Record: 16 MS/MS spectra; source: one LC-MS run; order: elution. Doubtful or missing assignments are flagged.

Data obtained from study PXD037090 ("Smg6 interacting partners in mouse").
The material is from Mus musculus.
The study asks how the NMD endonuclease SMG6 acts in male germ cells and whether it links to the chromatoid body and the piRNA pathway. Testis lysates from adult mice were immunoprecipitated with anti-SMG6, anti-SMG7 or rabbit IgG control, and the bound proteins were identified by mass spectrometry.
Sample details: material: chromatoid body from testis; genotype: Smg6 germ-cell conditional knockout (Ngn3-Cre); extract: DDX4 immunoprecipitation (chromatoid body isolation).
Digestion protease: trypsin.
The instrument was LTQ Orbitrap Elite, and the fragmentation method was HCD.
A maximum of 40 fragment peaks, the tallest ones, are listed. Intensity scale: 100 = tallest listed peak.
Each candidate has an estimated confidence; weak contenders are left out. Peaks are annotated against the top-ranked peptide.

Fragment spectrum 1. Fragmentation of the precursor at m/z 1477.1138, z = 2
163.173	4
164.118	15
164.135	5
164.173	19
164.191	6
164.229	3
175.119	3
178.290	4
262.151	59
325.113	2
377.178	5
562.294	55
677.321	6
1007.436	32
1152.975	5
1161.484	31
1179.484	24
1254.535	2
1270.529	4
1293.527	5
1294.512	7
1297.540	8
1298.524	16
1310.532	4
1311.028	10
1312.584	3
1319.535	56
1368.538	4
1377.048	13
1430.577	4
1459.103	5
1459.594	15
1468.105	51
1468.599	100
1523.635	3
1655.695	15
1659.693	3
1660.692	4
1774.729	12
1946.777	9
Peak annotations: 175.119 (y1), 262.151 (y2), 377.178 (y3), 562.294 (y5), 677.321 (y6), 1007.436 (y9), 1152.975 (y21-NH3++), 1179.484 (y11), 1270.529 (a13), 1293.527 (y12), 1298.524 (b13), 1310.532 (y25-H2O++), 1311.028 (y25-NH3++), 1319.535 (y25++), 1368.538 (y26-NH3++), 1377.048 (y26++), 1430.577 (y13), 1468.105 (precursor-H2O++), 1468.599 (precursor-NH3++), 1523.635 (b15), 1655.695 (y15), 1660.692 (b16), 1774.729 (b17), 1946.777 (b19)
Proposed peptides:
- SLN(deam)GGSDAQESNHPQHNGDSNEDGKDSR (confidence 90%)
Molecular formula: C113H173N41O53; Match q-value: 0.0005; Source protein: PC4 and SFRS1-interacting protein (Psip1, Q99JF8); Precursor neutral mass: 2952.213 Da

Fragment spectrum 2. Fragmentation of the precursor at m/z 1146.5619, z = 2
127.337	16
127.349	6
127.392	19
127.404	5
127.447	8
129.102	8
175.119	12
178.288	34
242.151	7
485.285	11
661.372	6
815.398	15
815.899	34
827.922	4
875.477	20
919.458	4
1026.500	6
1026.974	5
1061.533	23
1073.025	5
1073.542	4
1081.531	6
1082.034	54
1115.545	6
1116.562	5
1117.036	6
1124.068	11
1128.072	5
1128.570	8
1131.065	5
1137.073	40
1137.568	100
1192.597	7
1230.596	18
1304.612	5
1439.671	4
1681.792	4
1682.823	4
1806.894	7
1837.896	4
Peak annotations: 175.119 (y1), 1061.533 (y9), 1073.025 (y18-H2O++), 1115.545 (b9), 1137.073 (precursor-H2O++), 1137.568 (precursor-H2O++ 13C), 1230.596 (b10), 1304.612 (y11)
Proposed peptides:
- KMNISRQEQDTYALSSYTR at M+1 (confidence 60%)
Precursor neutral mass: 2291.109 Da (M+1 peak)

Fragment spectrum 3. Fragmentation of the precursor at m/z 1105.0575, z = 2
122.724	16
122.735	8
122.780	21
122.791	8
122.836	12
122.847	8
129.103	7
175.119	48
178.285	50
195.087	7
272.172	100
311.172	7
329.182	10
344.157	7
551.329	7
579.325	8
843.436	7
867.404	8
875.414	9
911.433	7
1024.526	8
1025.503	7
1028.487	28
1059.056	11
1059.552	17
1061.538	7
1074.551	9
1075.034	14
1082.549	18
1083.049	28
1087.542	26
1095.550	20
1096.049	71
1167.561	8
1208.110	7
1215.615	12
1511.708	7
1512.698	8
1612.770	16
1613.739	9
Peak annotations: 175.119 (y1), 311.172 (b4-H2O), 329.182 (b4), 344.157 (y3-NH3), 551.329 (a6), 579.325 (b6), 875.414 (y14-NH3++), 911.433 (b9), 1024.526 (b10), 1028.487 (y8), 1095.550 (precursor-H2O++), 1096.049 (precursor-NH3++), 1167.561 (y9-NH3), 1511.708 (y12-NH3), 1612.770 (y13-NH3)
Proposed peptides:
- IGGTLHTC(cam)ALRPMYIYGER at M+1 (confidence 65%)
- IGGTLHTC(cam)ALRPM(ox)FIYGER at M+1 (confidence 25%)
More than one sequence is compatible with the scan.
Precursor neutral mass: 2208.100 Da (M+1 peak)

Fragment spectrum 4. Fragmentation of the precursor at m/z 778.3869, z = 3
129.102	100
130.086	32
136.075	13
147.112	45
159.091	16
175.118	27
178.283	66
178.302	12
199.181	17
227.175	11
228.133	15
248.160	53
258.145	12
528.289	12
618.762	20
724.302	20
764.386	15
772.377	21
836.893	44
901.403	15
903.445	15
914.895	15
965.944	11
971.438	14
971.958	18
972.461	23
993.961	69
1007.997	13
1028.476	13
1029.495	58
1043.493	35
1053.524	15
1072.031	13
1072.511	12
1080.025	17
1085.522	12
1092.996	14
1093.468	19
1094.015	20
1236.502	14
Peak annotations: 129.102 (a1), 130.086 (y1-NH3), 136.075 (immonium Y), 147.112 (y1), 159.091 (immonium W), 228.133 (b2), 248.160 (y2), 258.145 (int(GVT)), 528.289 (b5), 772.377 (precursor-H2O+++), 836.893 (b15++), 903.445 (y16++), 993.961 (b18++), 1043.493 (b19++), 1053.524 (y19++), 1080.025 (y20-H2O++), 1085.522 (b20-NH3++), 1094.015 (b20++)
Proposed peptides:
- (carb)-IASGRPYNPSMSRPDAWGVTK (confidence 35%)
Precursor neutral mass: 2332.139 Da

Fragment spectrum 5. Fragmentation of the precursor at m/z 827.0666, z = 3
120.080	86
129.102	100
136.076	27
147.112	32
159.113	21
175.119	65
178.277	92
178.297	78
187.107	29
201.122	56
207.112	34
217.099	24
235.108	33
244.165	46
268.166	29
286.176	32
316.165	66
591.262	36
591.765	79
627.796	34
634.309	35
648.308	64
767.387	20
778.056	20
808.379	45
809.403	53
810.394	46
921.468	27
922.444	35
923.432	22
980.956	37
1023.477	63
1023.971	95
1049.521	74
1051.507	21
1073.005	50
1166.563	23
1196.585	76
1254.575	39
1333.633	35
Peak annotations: 120.080 (immonium F), 175.119 (y1), 207.112 (a2), 217.099 (b2-H2O), 235.108 (b2), 268.166 (int(SVV-H2O)), 286.176 (int(SVV)), 316.165 (b3-H2O), 808.379 (y7), 921.468 (y8), 922.444 (y16++), 1023.477 (y18++), 1023.971 (y18++ 13C), 1049.521 (y10), 1073.005 (y19++), 1196.585 (y11), 1333.633 (y12)
Proposed peptides:
- FSVVSDKNHMHFGAITC(cam)AMGIR at M+1 (confidence 90%)
Molecular formula: C107H168N32O30S3; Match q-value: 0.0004; Precursor neutral mass: 2478.178 Da (M+1 peak)

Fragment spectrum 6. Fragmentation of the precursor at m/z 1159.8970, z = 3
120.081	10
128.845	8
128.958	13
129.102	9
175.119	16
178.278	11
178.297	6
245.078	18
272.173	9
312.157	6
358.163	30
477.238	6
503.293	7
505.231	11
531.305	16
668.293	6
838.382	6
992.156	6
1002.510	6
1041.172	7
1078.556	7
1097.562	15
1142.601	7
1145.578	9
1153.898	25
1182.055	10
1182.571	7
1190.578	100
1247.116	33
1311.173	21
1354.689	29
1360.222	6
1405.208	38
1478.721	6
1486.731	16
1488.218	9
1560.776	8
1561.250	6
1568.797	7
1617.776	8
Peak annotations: 120.081 (immonium F), 175.119 (y1), 245.078 (b2), 358.163 (b3), 477.238 (a4), 503.293 (y4), 505.231 (b4), 668.293 (b5), 1002.510 (y8), 1097.562 (b9), 1153.898 (precursor-NH3+++), 1182.055 (y19-NH3++), 1190.578 (y19++), 1247.116 (y20++), 1311.173 (y21++), 1354.689 (y22++), 1405.208 (y23++), 1478.721 (b24-H2O++), 1486.731 (y24++), 1568.797 (y13)
Proposed peptides:
- EDIFYTSKLPC(cam)TC(cam)HRPELVQPC(cam)LEQSLR at M+1 (confidence 90%)
Molecular formula: C150H238N42O47S3; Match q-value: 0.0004; Source protein: Aldo-keto reductase family 1, member C-like (Akr1cl, Q3UXL1); Precursor neutral mass: 3476.669 Da (M+1 peak)

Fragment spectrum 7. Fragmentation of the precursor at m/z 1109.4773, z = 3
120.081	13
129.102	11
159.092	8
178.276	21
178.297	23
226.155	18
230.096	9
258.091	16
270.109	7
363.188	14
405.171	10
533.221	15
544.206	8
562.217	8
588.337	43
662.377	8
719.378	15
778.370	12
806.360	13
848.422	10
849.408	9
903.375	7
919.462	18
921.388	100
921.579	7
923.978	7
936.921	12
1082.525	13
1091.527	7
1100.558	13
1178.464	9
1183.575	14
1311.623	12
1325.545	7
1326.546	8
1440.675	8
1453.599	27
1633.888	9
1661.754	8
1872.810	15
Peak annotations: 120.081 (immonium F), 129.102 (y1-H2O), 159.092 (immonium W), 226.155 (int(PK)), 230.096 (int(PC(cam)-CO)), 258.091 (int(PC(cam))), 270.109 (int(PDG)), 363.188 (y3), 533.221 (int(PC(cam)FQ)), 562.217 (int(PDGYE)), 588.337 (y5), 719.378 (y6), 778.370 (a7), 806.360 (b7), 848.422 (y7), 903.375 (b8-H2O), 919.462 (y8), 921.388 (b8), 936.921 (y16++), 1082.525 (y9), 1178.464 (b10), 1183.575 (y10), 1311.623 (y11), 1325.545 (b11), 1326.546 (b11 13C), 1440.675 (y12), 1453.599 (b12), 1872.810 (y16)
Proposed peptides:
- GSRDFGWDPC(cam)FQPDGYEQTYAEMPKSEK at M+1 (confidence 99%)
Molecular formula: C146H205N37O49S2; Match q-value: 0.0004; Source protein: Inosine triphosphate pyrophosphatase (Itpa, Q9D892); Precursor neutral mass: 3325.410 Da (M+1 peak)

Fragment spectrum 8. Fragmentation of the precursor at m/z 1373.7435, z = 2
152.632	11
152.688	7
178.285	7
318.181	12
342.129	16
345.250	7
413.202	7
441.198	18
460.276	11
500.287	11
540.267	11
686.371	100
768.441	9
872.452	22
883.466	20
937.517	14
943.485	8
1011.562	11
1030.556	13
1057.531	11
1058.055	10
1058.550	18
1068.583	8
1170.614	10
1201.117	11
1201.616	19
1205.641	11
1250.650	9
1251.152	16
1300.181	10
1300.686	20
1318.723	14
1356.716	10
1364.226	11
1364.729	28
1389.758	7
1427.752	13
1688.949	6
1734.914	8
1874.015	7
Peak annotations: 318.181 (b3), 342.129 (int(PED)), 345.250 (y3), 441.198 (int(PEDV)), 460.276 (y4), 500.287 (b5-H2O), 540.267 (int(PEDVV)), 686.371 (y6), 768.441 (b7), 872.452 (y7), 883.466 (b8), 937.517 (b18++), 943.485 (y8), 1011.562 (b9), 1030.556 (b19++), 1057.531 (y9), 1058.055 (y19++), 1058.550 (y19++ 13C), 1068.583 (b10), 1170.614 (y10), 1201.117 (b22++), 1201.616 (b22++ 13C), 1205.641 (b11), 1250.650 (b23++), 1251.152 (b23++ 13C), 1300.181 (b24++), 1300.686 (b24++ 13C), 1318.723 (b12), 1356.716 (y12), 1364.226 (precursor-H2O++), 1364.729 (precursor-NH3++), 1389.758 (b13), 1427.752 (y13), 1688.949 (b16), 1734.914 (y16), 1874.015 (b18)
Proposed peptides:
- GLFISIHDKGHIASVLNAWPEDVVK at M+1 (confidence 99%)
Molecular formula: C127H197N33O35; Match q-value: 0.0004; Source protein: NADP-dependent malic enzyme (Me1, P06801); Precursor neutral mass: 2745.472 Da (M+1 peak)

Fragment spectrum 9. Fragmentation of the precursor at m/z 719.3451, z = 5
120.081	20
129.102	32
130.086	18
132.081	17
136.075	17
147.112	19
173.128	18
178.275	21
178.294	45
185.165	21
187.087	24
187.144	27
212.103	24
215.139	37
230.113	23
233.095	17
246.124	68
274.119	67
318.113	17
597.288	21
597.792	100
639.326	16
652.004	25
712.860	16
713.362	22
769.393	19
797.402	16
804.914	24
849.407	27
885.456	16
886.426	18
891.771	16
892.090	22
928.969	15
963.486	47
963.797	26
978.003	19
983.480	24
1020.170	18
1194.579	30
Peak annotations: 129.102 (y1-H2O), 130.086 (y1-NH3), 136.075 (immonium Y), 147.112 (y1), 246.124 (a2), 274.119 (b2), 318.113 (int(MEG)), 849.407 (y21+++), 892.090 (y22+++), 1020.170 (y26+++)
Proposed peptides:
- SWMEGLTLQDYSEHC(cam)KHNESVVKEMLELAK at M+1 (confidence 60%)
Precursor neutral mass: 3591.689 Da (M+1 peak)

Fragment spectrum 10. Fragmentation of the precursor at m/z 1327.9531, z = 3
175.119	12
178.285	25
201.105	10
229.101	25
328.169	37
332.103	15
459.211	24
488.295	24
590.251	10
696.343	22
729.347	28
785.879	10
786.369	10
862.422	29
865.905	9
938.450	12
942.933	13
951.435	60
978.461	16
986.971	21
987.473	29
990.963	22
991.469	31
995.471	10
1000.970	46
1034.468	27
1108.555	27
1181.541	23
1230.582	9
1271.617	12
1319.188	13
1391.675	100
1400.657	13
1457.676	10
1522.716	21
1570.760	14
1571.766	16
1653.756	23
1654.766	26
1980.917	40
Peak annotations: 175.119 (y1), 201.105 (b2-H2O), 229.101 (int(PM)), 328.169 (int(VPM)), 332.103 (int(C(cam)NG)), 459.211 (int(PMVM)), 488.295 (y4), 590.251 (int(PMVMM)), 696.343 (y12++), 729.347 (b14++), 862.422 (y7), 865.905 (b16++), 938.450 (b9), 951.435 (b18++), 990.963 (y17++), 991.469 (y17++ 13C), 995.471 (b10), 1000.970 (b19++), 1034.468 (y9), 1108.555 (b11), 1181.541 (y10), 1271.617 (b12), 1391.675 (y12), 1400.657 (b13), 1457.676 (b14), 1522.716 (y13), 1570.760 (b15), 1571.766 (b15 13C), 1653.756 (y14), 1654.766 (y14 13C), 1980.917 (y17)
Proposed peptides:
- AFITHSGSHGIYEGIC(cam)NGVPMVMMPLFGDQMDNAKR at M+1 (confidence 99%)
Molecular formula: C172H266N48O51S5; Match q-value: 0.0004; Precursor neutral mass: 3980.837 Da (M+1 peak)

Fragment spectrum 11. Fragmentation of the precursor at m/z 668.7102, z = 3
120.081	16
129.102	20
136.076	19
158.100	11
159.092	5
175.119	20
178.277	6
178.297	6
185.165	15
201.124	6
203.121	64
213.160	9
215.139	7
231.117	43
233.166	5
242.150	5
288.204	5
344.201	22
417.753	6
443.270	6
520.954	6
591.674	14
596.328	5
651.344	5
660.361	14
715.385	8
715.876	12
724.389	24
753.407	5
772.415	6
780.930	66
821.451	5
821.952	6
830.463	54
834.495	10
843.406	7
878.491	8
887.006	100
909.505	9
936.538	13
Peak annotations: 120.081 (immonium F), 175.119 (y1), 185.165 (int(VL-CO)), 203.121 (a2), 213.160 (int(VL)), 231.117 (b2), 242.150 (int(LQ)), 344.201 (b3), 417.753 (y6++), 443.270 (b4), 591.674 (y14+++), 596.328 (y9++), 660.361 (y10++), 715.385 (y11-H2O++), 715.876 (y11-NH3++), 724.389 (y11++), 772.415 (y12-NH3++), 780.930 (y12++), 821.451 (y13-H2O++), 821.952 (y13-NH3++), 830.463 (y13++), 834.495 (y6), 878.491 (y14-NH3++), 887.006 (y14++), 936.538 (y15++)
Proposed peptides:
- MVLVLQQLEDKFLRDR at M+1 (confidence 99%)
Molecular formula: C89H151N25O25S; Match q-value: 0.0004; Source protein: Glutathione S-transferase theta-2 (Gstt2, Q61133); Precursor neutral mass: 2003.109 Da (M+1 peak)

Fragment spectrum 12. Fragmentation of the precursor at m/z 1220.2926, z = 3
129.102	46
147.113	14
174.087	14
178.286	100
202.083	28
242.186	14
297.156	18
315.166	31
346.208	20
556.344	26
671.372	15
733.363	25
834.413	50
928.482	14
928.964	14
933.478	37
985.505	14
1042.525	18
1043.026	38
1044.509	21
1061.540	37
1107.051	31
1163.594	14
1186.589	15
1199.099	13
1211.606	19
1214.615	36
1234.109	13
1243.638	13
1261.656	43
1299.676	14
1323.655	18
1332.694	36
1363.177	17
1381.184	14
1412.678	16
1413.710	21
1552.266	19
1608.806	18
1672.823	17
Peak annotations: 129.102 (y1-H2O), 147.113 (y1), 174.087 (a2), 202.083 (b2), 242.186 (int(LK)), 297.156 (b3-H2O), 315.166 (b3), 346.208 (y3), 556.344 (b5), 671.372 (b6), 733.363 (y6), 834.413 (y7), 933.478 (y8), 1042.525 (b18++), 1043.026 (b18++ 13C), 1044.509 (y9-NH3), 1061.540 (y9), 1107.051 (b19++), 1163.594 (b20++), 1199.099 (b21++), 1234.109 (b22-NH3++), 1243.638 (y11-H2O), 1261.656 (y11), 1332.694 (y12), 1672.823 (y15-NH3)
Proposed peptides:
- NSLKIDNLDVNRC(cam)IEALDELASLQVTMQQAQK at M+1 (confidence 65%)
- NSLKIDNLDVN(deam)RC(cam)IEALDELASLQVTMQQAQK (confidence 20%)
Deamidation and a 13C precursor both add about 1 Da.
Source protein: PC4 and SFRS1-interacting protein (Psip1, Q99JF8); Precursor neutral mass: 3657.856 Da (M+1 peak)

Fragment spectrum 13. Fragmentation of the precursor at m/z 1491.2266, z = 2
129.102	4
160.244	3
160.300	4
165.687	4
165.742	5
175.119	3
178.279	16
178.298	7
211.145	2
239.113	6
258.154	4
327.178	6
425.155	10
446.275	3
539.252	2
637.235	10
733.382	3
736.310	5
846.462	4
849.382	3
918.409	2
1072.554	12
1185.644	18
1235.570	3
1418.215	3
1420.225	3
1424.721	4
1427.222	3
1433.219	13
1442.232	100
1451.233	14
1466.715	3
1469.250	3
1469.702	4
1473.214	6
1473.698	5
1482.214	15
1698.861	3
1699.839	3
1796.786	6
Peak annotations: 175.119 (y1), 211.145 (int(IP)), 258.154 (b2), 327.178 (b3-H3PO4), 425.155 (b3), 446.275 (y4), 539.252 (b5-H3PO4), 637.235 (b5), 733.382 (y7), 736.310 (b6), 846.462 (y8), 849.382 (b7), 918.409 (b8-H2O), 1072.554 (y10), 1185.644 (y11), 1442.232 (precursor-H3PO4++), 1466.715 (b14), 1482.214 (precursor-H2O++), 1698.861 (b17-H3PO4), 1796.786 (b17)
Proposed peptides:
- TRS(ph)PDVISSASTALSQDIPEIASEALSR (confidence 90%)
Molecular formula: C121H206N35O50P; Source protein: Enhancer of mRNA-decapping protein 4 (Edc4, Q3UJB9); Precursor neutral mass: 2980.439 Da

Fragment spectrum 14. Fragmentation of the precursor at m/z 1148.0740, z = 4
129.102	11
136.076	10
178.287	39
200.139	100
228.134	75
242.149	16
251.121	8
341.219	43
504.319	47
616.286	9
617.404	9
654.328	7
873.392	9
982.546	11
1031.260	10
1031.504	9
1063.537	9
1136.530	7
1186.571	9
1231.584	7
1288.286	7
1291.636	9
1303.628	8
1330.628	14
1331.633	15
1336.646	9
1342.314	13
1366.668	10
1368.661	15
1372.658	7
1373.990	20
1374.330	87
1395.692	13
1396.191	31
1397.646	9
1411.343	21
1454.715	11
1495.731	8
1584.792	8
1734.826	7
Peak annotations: 129.102 (y1-H2O), 136.076 (immonium Y), 200.139 (a2), 228.134 (b2), 242.149 (int(IQ)), 341.219 (b3), 504.319 (y4), 617.404 (y5), 654.328 (int(PPSC(cam)VL)), 1395.692 (y23++), 1396.191 (y23++ 13C)
Proposed peptides:
- NIIQPPSC(cam)VLHYYNVPLC(cam)VTEETFTKLC(cam)NDHEVLPFIK at M+1 (confidence 35%)
- NIIQPPSC(cam)VLHYYNVPLC(cam)VTEETFTKLC(cam)N(deam)DHEVLPFIK (confidence 20%)
Deamidation and a 13C precursor both add about 1 Da.
Precursor neutral mass: 4588.267 Da (M+1 peak)

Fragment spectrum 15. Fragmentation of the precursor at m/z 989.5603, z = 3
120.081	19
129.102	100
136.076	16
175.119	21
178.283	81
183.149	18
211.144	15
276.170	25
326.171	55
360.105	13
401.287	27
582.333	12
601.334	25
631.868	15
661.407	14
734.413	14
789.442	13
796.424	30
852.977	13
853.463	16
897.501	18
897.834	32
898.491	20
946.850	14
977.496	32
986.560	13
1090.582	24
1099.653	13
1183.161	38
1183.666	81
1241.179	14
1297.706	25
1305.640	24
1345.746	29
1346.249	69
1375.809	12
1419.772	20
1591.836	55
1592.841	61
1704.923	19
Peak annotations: 120.081 (immonium F), 175.119 (y1), 276.170 (b2), 326.171 (int(PLD)), 401.287 (y3), 601.334 (b5), 734.413 (y6), 796.424 (y13++), 852.977 (y14++), 897.501 (y23+++), 897.834 (y23+++ 13C), 977.496 (y8), 986.560 (b17-NH3++), 1090.582 (y9), 1183.161 (y20++), 1183.666 (y20++ 13C), 1345.746 (y23++), 1346.249 (y23++ 13C), 1591.836 (y13), 1592.841 (y13 13C), 1704.923 (y14)
Proposed peptides:
- KFPLDPLITHVLPFEKINEAFDLLR at M+1 (confidence 90%)
Molecular formula: C142H221N33O36; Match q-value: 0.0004; Source protein: Alcohol dehydrogenase 1 (Adh1, P00329); Precursor neutral mass: 2965.659 Da (M+1 peak)

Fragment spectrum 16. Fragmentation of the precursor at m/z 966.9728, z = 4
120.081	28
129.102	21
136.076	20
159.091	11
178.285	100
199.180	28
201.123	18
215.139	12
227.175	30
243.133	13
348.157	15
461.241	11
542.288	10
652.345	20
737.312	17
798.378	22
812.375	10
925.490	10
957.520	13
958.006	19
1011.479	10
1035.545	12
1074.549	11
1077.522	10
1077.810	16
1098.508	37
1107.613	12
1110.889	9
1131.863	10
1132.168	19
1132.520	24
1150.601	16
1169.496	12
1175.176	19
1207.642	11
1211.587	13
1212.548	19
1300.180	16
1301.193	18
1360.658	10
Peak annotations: 120.081 (immonium F), 129.102 (y1-H2O), 136.076 (immonium Y), 159.091 (immonium W), 201.123 (a2), 542.288 (b11-H2O++), 652.345 (y6), 812.375 (y7), 925.490 (b9-H2O), 1011.479 (y9), 1098.508 (y10), 1211.587 (y11)
Proposed peptides:
- DLDKAITVSSALQAGVVWVNC(cam)YMMLSAQC(cam)PFGGFK at M+1 (confidence 60%)
Precursor neutral mass: 3863.862 Da (M+1 peak)